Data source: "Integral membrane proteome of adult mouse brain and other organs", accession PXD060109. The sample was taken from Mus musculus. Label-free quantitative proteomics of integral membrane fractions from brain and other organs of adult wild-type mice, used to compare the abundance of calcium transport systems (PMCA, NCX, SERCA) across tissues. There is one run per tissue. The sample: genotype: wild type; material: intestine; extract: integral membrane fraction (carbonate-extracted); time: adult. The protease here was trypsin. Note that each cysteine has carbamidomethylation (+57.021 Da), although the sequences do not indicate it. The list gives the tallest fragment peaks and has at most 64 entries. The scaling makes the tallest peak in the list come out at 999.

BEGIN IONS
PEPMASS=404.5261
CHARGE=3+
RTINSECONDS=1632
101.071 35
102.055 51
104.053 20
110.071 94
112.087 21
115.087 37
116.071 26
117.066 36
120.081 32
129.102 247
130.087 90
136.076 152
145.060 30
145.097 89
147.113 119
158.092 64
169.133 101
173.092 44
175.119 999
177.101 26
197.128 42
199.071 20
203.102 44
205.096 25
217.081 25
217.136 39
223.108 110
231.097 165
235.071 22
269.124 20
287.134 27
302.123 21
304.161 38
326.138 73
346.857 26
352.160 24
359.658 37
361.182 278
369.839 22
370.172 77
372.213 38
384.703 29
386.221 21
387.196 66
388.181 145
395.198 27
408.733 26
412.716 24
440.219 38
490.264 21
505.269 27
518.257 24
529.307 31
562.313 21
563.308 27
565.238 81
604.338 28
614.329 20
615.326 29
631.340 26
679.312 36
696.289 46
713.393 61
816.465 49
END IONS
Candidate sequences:
1. NEAEHIENGAK [90%]
Elemental formula: C49H78N16O20
Theoretical neutral mass: 1210.5578 Da
Share of listed intensity explained: 17%
Bond coverage: 4 of 10
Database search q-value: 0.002
Protein: Erbin (Erbin, Q80TH2)
Neutral mass: 1210.556 Da
Peaks accounted for:
- 147.113: y1
- 518.257: y5
- 631.340: y6
- 384.703: y7++
- 129.102: y1-H2O
- 130.087: y1-NH3
- 440.219: y8-H2O++
- 287.134: a3
- 102.055: imm. E
- 110.071: imm. H